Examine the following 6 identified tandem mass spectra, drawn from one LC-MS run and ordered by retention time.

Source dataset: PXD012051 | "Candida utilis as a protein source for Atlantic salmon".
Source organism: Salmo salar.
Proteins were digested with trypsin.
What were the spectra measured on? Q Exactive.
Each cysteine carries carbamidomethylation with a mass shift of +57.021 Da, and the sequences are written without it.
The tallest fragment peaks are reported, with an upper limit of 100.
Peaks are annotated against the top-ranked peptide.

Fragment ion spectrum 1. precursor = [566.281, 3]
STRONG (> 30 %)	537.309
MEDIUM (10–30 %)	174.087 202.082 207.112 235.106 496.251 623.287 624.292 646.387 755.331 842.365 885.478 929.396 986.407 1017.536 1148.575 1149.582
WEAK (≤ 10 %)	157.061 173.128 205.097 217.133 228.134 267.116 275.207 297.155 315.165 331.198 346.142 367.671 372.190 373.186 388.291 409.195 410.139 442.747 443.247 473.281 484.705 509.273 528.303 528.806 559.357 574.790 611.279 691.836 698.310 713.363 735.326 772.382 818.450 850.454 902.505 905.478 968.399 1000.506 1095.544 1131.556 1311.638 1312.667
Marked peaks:
m/z 275.207: y2 +KK
m/z 388.291: y3 +L
m/z 559.357: y5 +GN
m/z 646.387: y6 +S
m/z 902.505: y8 +QQ
m/z 1017.536: y9 +D
m/z 509.273: y9^2
m/z 1148.575: y10 +M
m/z 574.790: y10^2
m/z 1311.638: y11 +Y
m/z 691.836: y12^2 +A
m/z 202.082: b2 +NS
m/z 315.165: b3 +I
m/z 885.478: y8-NH3
m/z 442.747: y8-H2O^2
m/z 443.247: y8-NH3^2
m/z 1000.506: y9-NH3
m/z 1131.556: y10-NH3
m/z 297.155: b3-H2O
m/z 174.087: a2
m/z 372.190: internal SGNL
m/z 410.139: internal YMD
m/z 1149.582: y10 iso1
Ranked matches:
1) NSIAYMDQQSGNLKK 0.99
Modifications: none; Monoisotopic mass: 1695.8250 Da; Observed mass: 1695.821 Da; Order taken from the database: N1-S2, G11-N12
Probable co-eluting peptide: FGSSGSDSSFR, 2+, precursor 567.25. Ions: b2 205.097, y4 496.251, y5 611.279, y6 698.310, y7 755.331, y8 842.365, y9 929.396

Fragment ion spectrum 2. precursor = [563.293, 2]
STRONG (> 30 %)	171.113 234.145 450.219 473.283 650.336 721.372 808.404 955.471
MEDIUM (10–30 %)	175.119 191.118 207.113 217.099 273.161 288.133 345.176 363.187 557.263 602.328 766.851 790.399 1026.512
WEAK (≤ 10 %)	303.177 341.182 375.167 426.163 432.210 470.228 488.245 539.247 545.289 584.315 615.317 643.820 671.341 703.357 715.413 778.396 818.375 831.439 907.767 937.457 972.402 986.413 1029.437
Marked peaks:
m/z 234.145: y2 +SK
m/z 363.187: y3 +E
m/z 450.219: y4 +S
m/z 650.336: y6 +SL
m/z 721.372: y7 +A
m/z 808.404: y8 +S
m/z 955.471: y9 +F
m/z 1026.512: y10 +A
m/z 171.113: b2 +VA
m/z 345.176: y3-H2O
m/z 432.210: y4-H2O
m/z 545.289: y5-H2O
m/z 703.357: y7-H2O
m/z 790.399: y8-H2O
m/z 937.457: y9-H2O
Ranked matches:
1) VAFSASLSESK 0.99
Modifications: none; Monoisotopic mass: 1124.5714 Da; Observed mass: 1124.571 Da; Order taken from the database: S6-L7, S10-K11

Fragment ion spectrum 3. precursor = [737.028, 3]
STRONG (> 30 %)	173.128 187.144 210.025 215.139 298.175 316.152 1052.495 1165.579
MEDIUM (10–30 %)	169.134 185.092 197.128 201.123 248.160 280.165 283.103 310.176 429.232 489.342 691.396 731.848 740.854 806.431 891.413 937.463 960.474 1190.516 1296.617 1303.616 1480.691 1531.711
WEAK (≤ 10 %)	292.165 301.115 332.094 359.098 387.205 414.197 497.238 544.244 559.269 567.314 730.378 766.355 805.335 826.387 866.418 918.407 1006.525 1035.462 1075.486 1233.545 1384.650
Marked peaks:
m/z 248.160: y2 +TK
m/z 489.342: y4 +KI
m/z 691.396: y6 +SD
m/z 806.431: y7 +D
m/z 937.463: y8 +M
m/z 1052.495: y9 +D
m/z 1165.579: y10 +L
m/z 1296.617: y11 +M
m/z 1480.691: y13 +PS
m/z 740.854: y13^2
m/z 826.387: y15^2 +GN
m/z 215.139: b2 +IT
m/z 1035.462: y9-NH3
m/z 731.848: y13-H2O^2
m/z 197.128: b2-H2O
m/z 298.175: b3-H2O
m/z 187.144: a2
m/z 185.092: internal PS
m/z 283.103: internal EGN-H2O
m/z 301.115: internal EGN
m/z 414.197: internal IEGN
m/z 544.244: internal PSMLD
Ranked matches:
1) ITTIEGNPSMLDMDSDKITK 0.99
Modifications: none; Monoisotopic mass: 2208.0654 Da; Observed mass: 2208.062 Da; Order taken from the database: I1-T2, T3-E5, G6-N7, P8-S9, S15-D16, K17-I18, T19-K20

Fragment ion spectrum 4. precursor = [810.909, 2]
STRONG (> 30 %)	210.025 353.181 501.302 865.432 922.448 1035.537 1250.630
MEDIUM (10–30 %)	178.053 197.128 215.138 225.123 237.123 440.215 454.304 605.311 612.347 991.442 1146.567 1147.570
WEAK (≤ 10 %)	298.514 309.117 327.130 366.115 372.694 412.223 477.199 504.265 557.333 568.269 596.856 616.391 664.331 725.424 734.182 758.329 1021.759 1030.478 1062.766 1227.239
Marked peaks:
m/z 504.265: y4
m/z 605.311: y5 +T
m/z 865.432: y7 +PY
m/z 922.448: y8 +G
m/z 1035.537: y9 +L
m/z 1250.630: y11 +SQ
m/z 1146.567: y10-NH3
m/z 225.123: b2-H2O
m/z 353.181: b3-H2O
m/z 440.215: b4-H2O
m/z 568.269: b5-H2O
m/z 215.138: a2
m/z 477.199: internal PYTD
Ranked matches:
1) ELQSQLGPYTDELK 0.90
Modifications: none; Monoisotopic mass: 1619.8043 Da; Observed mass: 1619.803 Da; Order taken from the database: E1-Q3, S4-Q5, P8-Y9, D11-K14

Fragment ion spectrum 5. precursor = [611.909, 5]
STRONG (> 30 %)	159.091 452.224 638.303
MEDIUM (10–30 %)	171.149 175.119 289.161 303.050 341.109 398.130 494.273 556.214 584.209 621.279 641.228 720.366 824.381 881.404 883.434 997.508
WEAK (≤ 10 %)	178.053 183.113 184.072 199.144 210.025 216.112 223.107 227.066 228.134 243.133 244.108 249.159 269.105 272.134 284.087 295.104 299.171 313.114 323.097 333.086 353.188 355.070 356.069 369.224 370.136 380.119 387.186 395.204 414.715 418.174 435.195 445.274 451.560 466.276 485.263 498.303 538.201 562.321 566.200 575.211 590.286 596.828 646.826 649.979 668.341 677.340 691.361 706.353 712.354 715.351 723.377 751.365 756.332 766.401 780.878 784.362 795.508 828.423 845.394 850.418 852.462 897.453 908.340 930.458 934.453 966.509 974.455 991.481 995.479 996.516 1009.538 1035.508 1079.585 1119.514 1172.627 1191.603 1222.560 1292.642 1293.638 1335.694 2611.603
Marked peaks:
m/z 562.321: y6
m/z 691.361: y7 +E
m/z 828.423: y8 +H
m/z 414.715: y8^2
m/z 991.481: y9 +Y
m/z 1191.603: y11 +SL
m/z 1292.642: y12 +T
m/z 646.826: y12^2
m/z 715.351: y13^2 +H
m/z 780.878: y14^2 +M
m/z 845.394: y15^2 +E
m/z 930.458: y17^2 +GL
m/z 494.273: b5
m/z 720.366: b7 +PE
m/z 883.434: b8 +Y
m/z 996.516: b9 +L
m/z 974.455: y9-NH3
m/z 638.303: y12-NH3^2
m/z 706.353: y13-H2O^2
m/z 466.276: a5
m/z 387.186: internal SGLE
m/z 395.204: internal GSHI
m/z 1293.638: y12 iso1
Ranked matches:
1) VGSHIPEYLLSGLEMHTSLYHESGLSAK 0.99
Modifications: none; Monoisotopic mass: 3054.5121 Da; Observed mass: 3054.509 Da; Order taken from the database: V1-I5, P6-E7, L10-S11, G12-L13, S18-L19, S23-K28

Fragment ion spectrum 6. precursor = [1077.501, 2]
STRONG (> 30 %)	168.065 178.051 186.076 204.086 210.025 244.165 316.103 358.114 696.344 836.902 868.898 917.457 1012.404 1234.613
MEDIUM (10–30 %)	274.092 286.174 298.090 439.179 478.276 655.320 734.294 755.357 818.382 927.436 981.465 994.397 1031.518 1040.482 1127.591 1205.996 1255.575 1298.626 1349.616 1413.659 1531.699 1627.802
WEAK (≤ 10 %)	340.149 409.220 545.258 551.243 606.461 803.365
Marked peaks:
m/z 409.220: y3 +FSR
m/z 655.320: y5 +M(+15.99)V
m/z 818.382: y6 +Y
m/z 981.465: y7 +Y
m/z 1298.626: y10 +GFI
m/z 1413.659: y11 +D
m/z 868.898: y14^2 +PPE
m/z 917.457: y7-CH4SO
m/z 836.902: y14-CH4SO^2
Ranked matches:
1) VFNGPPEDGFIYYM(+15.99)VFSR 0.90
Modifications: oxidation on M14; Monoisotopic mass: 2152.9928 Da; Observed mass: 2152.987 Da; Order taken from the database: V1-G4, P5-E7, G9-I11, M14-V15, F16-R18